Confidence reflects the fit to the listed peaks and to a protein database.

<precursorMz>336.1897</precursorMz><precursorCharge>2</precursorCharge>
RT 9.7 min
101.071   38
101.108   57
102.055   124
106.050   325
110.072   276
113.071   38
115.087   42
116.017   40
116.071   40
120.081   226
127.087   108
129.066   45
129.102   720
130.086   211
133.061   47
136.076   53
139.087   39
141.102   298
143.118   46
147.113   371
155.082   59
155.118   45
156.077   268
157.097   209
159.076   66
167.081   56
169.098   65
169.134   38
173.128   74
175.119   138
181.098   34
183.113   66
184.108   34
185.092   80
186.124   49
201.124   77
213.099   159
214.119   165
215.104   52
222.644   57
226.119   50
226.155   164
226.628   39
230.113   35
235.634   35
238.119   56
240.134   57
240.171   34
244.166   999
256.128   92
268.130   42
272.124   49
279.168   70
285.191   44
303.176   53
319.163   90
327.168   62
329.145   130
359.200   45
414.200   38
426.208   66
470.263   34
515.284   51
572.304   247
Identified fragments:
101.108 → Imm-K
129.102 → a2
130.086 → y1-NH3
139.087 → b2-H2O
147.113 → y1
157.097 → b2
186.124 → a3
214.119 → b3
215.104 → VD internal
226.155 → y2-H2O
244.166 → y2
272.124 → GVD internal
329.145 → GGVD internal
515.284 → y5
572.304 → y6
Putative peptide: VGGVDPK (0.95)
PTMs: none; Theoretical neutral mass: 670.3650 Da; Mass error: -0.2 ppm; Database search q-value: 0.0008; Protein's organism: Homo sapiens; Observed mass: 670.365 Da; Order taken from the database: V4-D5

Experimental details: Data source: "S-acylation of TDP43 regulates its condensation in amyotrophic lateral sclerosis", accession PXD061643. Organism(s): Homo sapiens. SH-SY5Y cells expressing TurboID-TDP43-Flag, its C244A mutant, or a control vector were incubated with 50 µM biotin for 16 h. Cells were lysed in RIPA or urea buffer, biotinylated proteins were pulled down with streptavidin beads, and samples were analysed on a Q Exactive. Experimental condition: strain: SH-SY5Y; material: cells; genotype: TurboID-TDP43 wild type; extract: streptavidin pull-down. Enzymatic digestion was performed using trypsin. The measurements used Q Exactive as the mass spectrometer and HCD for fragmentation.